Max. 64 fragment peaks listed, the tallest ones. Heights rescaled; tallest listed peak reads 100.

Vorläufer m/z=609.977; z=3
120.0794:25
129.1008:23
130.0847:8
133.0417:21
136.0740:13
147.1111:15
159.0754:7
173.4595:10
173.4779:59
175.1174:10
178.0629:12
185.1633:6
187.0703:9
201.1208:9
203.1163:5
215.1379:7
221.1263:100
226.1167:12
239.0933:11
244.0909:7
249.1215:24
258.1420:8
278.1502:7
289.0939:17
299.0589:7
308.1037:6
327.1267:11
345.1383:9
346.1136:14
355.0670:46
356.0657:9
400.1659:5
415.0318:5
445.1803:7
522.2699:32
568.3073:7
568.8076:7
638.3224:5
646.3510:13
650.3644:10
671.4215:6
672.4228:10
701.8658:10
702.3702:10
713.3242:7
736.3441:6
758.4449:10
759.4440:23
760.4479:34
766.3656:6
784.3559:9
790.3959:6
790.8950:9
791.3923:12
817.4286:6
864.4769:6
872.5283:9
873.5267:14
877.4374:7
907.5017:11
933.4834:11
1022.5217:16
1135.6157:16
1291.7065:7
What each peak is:
147.1111  y1 +K
278.1502  y2 +M
522.2699  y4 +PF
650.3644  y5 +K
907.5017  y8 +GTV
1022.5217  y9 +D
1135.6157  y10 +L
568.3073  y10++
1291.7065  y12 +GV
646.3510  y12++
790.3959  y14++ +C(cam)Q
249.1215  b2 +TF
129.1008  y1-H2O
130.0847  y1-NH3
701.8658  y13-NH3++
221.1263  a2
258.1420  internal GTV
346.1136  internal C(cam)QG
445.1803  internal C(cam)QGV
120.0794  Imm-F
133.0417  Imm-C(cam)
568.8076  y10++ isotope
702.3702  y13-NH3++ isotope
790.8950  y14++ isotope
791.3923  y14++ 2nd isotope
Top hit: TFC(cam)QGVLDGTVKPFMK (almost certain)
Mods: carbamidomethylation on C3
Formula: C82H130N20O23S2
Theoretical neutral mass: 1826.9059 Da
Bonds covered: 9 of 15
From protein: Protein disulfide-isomerase (H4Q32_005533, A0ABQ8N100)
Location: 384-399
Taxon: Labeo rohita

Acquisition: Material from Labeo rohita was analysed. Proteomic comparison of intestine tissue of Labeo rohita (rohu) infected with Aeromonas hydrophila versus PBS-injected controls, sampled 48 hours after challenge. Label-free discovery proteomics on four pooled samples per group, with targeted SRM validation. The sample: material: intestine tissue; treatment: vehicle (PBS injection); time: 48 hours post infection. Digestion of the proteins employed trypsin. Instrument and fragmentation method: Orbitrap Fusion, HCD.